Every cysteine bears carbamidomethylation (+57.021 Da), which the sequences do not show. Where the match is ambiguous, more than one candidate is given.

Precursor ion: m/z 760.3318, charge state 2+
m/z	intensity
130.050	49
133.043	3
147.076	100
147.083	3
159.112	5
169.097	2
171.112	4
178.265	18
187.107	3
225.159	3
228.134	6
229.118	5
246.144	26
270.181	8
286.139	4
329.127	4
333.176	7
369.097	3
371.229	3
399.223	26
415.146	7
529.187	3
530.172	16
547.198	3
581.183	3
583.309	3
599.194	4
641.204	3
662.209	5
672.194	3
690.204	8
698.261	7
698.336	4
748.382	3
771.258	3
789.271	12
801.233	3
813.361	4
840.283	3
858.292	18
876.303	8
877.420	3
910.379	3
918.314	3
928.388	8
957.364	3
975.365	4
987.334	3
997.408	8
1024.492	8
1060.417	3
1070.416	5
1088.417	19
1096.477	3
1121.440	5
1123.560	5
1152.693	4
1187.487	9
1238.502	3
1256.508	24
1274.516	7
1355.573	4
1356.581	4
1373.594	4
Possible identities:
* LGVEPSDDDCVSVQ | very strong
PTMs: only the fixed ones; Elemental formula: C61H98N16O27S; Explained intensity: 71%; Bond coverage: 11 of 13; From protein: hexokinase (HK1, A0A8I5P3E1); Residues: 363-376; Order not fixed by the main ion series: L1-G2, P5-S6
Assignments:
mz,ion
147.076,y1
130.050,y1-NH3
246.144,y2
399.223,b4
1256.508,b12-H2O
1088.417,b10
530.172,internal PSDDD
1187.487,b11
270.181,b3
690.204,internal PSDDDC
928.388,b9
333.176,y3
1274.516,b12
415.146,internal PSDD
228.134,y2-H2O
229.118,y2-NH3
1121.440,y10
159.112,internal VS-CO
1070.416,b10-H2O
1373.594,b13
171.112,b2
1356.581,b13-H2O M+1
286.139,internal GVE
698.336,b7
1355.573,b13-H2O
813.361,b8
583.309,b6
133.043,immonium C(cam)
910.379,b9-H2O
371.229,a4
187.107,internal VS
1060.417,a10
169.097,internal VS-H2O

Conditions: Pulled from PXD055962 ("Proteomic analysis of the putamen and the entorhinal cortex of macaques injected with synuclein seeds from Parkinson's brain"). Conditions of this sample: organism: Papio (baboon). Proteins were proteolysed with trypsin. The instrument in this experiment was Orbitrap Fusion Lumos; ions were fragmented by HCD.